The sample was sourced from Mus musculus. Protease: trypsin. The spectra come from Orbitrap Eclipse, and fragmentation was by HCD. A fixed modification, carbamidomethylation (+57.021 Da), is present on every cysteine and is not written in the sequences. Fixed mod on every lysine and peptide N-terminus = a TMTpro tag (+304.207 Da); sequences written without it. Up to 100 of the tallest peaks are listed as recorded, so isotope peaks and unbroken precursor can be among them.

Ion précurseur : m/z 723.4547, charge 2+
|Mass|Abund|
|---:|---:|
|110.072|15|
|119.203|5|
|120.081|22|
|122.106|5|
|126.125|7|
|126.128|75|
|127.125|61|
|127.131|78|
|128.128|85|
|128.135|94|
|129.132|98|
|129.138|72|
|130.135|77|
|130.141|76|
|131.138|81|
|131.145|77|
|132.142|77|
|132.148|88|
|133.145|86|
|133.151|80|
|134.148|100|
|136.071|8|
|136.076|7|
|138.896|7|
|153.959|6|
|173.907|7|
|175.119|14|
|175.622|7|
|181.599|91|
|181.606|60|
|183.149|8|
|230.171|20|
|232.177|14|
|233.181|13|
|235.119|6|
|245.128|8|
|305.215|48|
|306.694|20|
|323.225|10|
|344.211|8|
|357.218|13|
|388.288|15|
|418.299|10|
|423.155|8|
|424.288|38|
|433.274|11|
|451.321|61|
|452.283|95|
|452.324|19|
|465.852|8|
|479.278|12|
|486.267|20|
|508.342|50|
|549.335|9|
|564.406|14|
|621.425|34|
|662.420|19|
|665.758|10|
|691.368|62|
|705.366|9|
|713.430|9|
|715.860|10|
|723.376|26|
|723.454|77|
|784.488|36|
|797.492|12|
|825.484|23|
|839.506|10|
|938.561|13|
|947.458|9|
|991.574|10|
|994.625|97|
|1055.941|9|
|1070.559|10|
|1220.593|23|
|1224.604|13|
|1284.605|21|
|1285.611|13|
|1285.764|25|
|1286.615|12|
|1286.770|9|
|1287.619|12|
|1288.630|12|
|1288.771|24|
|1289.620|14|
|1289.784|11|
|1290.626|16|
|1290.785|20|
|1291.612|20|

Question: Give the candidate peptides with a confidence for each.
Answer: FPLYLGK (very high, 99%)

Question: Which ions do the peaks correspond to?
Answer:
immonium F	120.081
tag reporter	126.125
tag reporter	126.128
tag reporter	127.125
tag reporter	127.131
tag reporter	128.128
tag reporter	128.135
tag reporter	129.132
tag reporter	129.138
tag reporter	130.135
tag reporter	130.141
tag reporter	131.138
tag reporter	131.145
tag reporter	132.142
tag reporter	132.148
tag reporter	133.145
tag reporter	133.151
tag reporter	134.148
immonium Y	136.076
cleaved tag	305.215
a1	424.288
y1	451.321
b1	452.283
y1+i	452.324
y2	508.342
b2	549.335
y3	621.425
b3	662.420
prec²⁺	723.454
y4	784.488
a4	797.492
b4	825.484
b5	938.561
y6	994.625

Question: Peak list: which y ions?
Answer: y1, y2, y3, y4 and y6.

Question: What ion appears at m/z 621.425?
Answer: The ion y3 accounts for m/z 621.425: the last 3 residues (LGK), charge 1+.

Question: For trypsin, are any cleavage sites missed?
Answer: It has none.